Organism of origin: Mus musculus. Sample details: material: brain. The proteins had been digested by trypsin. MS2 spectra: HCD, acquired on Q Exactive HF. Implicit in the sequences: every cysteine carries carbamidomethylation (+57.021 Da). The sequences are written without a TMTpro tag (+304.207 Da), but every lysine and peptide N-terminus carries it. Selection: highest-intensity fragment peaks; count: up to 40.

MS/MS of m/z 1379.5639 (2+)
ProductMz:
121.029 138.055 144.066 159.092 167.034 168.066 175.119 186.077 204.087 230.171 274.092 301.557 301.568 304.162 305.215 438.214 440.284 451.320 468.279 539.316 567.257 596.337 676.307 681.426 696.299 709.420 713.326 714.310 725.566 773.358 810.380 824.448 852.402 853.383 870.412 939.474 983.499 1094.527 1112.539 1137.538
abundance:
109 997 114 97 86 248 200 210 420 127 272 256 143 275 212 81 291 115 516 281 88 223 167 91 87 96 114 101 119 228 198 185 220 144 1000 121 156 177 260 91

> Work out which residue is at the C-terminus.
The residue is arginine (R).

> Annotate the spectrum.
y7 at 870.412, b1 at 468.279, a1 at 440.284, b2 at 539.316, y2 at 304.162, y9 at 1112.539, y6 at 773.358, b3 at 596.337, y7-H2O at 852.402, cleaved tag at 305.215, y1 at 175.119, b5 at 824.448, y9-H2O at 1094.527, y5 at 676.307, y8 at 983.499, y7-NH3 at 853.383, b6 at 939.474, imm W at 159.092, b4 at 709.420, b8-H3PO4 at 1137.538, a4 at 681.426, internal PPGWE at 567.257, internal PPGWEE at 696.299, internal PPGW at 438.214

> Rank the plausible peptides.
YAGLDDT(+79.97)DS(+79.97)EDELPPGWEER, probability 0.99

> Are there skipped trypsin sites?
Missed cleavages: none.

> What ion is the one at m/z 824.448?
Peak m/z 824.448 -> b5: the first 5 residues (YAGLD), charge 1+.